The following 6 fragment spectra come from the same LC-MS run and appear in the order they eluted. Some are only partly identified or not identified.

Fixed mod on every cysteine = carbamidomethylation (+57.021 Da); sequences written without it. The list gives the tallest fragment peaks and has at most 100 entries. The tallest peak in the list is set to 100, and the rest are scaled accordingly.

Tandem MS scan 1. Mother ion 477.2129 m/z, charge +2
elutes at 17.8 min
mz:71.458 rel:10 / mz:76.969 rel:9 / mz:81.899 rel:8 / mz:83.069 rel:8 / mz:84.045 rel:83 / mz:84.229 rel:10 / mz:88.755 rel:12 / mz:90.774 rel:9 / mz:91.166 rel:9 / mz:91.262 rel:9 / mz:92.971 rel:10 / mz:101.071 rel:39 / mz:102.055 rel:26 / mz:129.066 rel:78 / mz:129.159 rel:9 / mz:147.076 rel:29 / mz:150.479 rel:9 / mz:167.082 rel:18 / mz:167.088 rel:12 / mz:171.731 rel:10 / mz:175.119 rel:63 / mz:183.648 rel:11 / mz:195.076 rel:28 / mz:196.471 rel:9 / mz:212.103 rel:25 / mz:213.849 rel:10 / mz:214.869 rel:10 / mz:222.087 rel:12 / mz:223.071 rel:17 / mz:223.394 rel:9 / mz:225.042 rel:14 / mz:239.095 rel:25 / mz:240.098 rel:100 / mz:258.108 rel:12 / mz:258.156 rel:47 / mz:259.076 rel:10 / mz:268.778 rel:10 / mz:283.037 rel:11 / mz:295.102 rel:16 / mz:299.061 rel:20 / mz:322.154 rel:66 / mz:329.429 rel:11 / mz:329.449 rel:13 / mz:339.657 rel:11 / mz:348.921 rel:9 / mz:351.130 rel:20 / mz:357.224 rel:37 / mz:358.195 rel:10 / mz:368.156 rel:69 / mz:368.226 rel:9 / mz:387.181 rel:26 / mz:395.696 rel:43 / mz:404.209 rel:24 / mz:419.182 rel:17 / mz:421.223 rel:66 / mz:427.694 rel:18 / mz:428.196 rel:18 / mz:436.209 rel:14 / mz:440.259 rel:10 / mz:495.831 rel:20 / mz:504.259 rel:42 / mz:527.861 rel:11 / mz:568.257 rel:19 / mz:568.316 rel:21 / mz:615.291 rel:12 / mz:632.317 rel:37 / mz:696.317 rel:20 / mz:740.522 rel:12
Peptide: EQQM[Oxidation]VM[Oxidation]R, probability 80%; else something else, probability 20%
Precursor neutral mass: 952.411 Da
Labelled peaks:
  84.05 immonium E-H2O
  101.07 immonium Q
  102.06 a1
  175.12 y1
  240.10 b2-H2O
  258.11 b2
  258.16 y2-CH4SO
  322.15 y2
  357.22 y3-CH4SO
  368.16 b3-H2O
  421.22 y3
  504.26 y4-CH4SO
  568.26 y4
  632.32 y5-CH4SO
  696.32 y5

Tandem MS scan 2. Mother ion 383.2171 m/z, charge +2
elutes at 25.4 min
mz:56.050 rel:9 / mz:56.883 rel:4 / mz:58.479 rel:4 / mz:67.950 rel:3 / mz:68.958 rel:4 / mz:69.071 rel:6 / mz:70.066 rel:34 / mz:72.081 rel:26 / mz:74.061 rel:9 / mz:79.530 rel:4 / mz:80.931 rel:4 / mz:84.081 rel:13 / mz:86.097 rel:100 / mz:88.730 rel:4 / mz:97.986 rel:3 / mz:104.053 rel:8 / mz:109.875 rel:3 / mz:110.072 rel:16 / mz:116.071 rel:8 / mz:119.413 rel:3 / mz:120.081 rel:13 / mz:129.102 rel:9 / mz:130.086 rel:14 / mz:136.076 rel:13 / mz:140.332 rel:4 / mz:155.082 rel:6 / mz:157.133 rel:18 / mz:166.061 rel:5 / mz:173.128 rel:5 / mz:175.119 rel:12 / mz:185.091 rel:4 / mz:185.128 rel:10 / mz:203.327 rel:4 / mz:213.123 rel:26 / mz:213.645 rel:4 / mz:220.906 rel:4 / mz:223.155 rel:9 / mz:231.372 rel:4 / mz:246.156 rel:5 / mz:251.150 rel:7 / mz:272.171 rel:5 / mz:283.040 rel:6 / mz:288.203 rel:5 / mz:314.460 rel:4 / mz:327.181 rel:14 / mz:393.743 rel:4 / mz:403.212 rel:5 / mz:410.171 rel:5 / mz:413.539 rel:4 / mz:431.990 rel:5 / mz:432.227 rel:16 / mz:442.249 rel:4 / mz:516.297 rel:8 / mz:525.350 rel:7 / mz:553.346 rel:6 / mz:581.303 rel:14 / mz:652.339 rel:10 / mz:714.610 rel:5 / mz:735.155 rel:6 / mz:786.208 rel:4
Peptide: not identified
Precursor neutral mass: 764.420 Da

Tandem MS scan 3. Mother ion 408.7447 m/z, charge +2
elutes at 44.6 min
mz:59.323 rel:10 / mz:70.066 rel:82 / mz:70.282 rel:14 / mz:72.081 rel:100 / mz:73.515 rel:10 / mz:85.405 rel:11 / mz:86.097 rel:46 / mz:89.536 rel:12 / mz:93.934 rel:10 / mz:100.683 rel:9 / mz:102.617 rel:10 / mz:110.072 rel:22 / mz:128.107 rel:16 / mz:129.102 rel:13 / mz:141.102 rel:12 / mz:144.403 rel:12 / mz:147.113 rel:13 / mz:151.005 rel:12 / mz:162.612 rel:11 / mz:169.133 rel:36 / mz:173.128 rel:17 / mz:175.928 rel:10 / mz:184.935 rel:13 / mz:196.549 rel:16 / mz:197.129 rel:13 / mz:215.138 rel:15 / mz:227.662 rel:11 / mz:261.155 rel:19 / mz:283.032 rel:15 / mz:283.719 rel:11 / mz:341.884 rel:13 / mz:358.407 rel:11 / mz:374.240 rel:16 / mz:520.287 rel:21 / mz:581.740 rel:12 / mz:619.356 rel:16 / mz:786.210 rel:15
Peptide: ITEVLNK, probability 20%; else LTEVINK, probability 20%; else something else, probability 60%
Precursor neutral mass: 815.475 Da
Labelled peaks for the first candidate:
  72.08 immonium V
  86.10 immonium L/I
  129.10 y1-H2O
  147.11 y1
  197.13 b2-H2O
  215.14 b2
  261.16 y2
  374.24 y3

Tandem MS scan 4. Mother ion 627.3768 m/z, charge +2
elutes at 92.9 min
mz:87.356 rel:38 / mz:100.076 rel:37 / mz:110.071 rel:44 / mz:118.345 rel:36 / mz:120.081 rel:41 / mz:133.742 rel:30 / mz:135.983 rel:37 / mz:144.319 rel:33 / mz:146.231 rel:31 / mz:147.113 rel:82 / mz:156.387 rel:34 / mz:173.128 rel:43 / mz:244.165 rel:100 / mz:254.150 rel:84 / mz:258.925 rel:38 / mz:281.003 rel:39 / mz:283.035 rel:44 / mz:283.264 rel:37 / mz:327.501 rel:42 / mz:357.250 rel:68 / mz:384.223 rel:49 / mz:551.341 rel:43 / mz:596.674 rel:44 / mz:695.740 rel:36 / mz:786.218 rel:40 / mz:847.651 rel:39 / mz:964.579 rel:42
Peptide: no confident match
Precursor neutral mass: 1252.739 Da

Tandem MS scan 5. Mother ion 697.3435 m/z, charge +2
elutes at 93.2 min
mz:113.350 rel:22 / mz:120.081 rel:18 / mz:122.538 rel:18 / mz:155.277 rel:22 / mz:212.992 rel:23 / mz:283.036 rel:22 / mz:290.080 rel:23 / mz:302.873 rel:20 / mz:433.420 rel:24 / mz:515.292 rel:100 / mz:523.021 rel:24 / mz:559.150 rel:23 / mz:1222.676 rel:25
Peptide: ECIFTIDPATAR, probability 60%; else something else, probability 40%
Precursor neutral mass: 1392.672 Da
Labelled peaks:
  120.08 immonium F
  290.08 b2
  515.29 y5

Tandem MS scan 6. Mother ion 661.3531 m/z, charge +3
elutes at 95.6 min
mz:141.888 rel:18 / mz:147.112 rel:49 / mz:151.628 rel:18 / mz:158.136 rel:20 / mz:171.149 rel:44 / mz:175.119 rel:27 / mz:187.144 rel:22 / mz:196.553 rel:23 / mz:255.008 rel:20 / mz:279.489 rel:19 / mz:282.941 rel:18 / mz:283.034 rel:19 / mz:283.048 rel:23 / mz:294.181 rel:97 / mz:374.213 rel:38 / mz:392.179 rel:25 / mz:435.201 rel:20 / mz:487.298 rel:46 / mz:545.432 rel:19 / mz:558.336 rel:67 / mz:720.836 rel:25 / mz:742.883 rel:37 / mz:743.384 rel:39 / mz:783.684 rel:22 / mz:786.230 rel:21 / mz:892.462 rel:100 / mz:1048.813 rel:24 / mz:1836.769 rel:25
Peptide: none found
Precursor neutral mass: 1981.037 Da

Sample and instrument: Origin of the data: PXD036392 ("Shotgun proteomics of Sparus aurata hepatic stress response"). The analysed material came from Sparus aurata. Label-free shotgun proteomics of gilthead seabream liver to characterise the hepatic stress response. Three separate trials (overcrowding, repeated net handling with air exposure, and hypoxia) each compared a control group with a challenged group in triplicate tanks, with two fish sampled per tank. Experimental condition: material: liver; trial: net handling; time: 45 days. Protease used: trypsin. For these measurements the instrument was Q Exactive.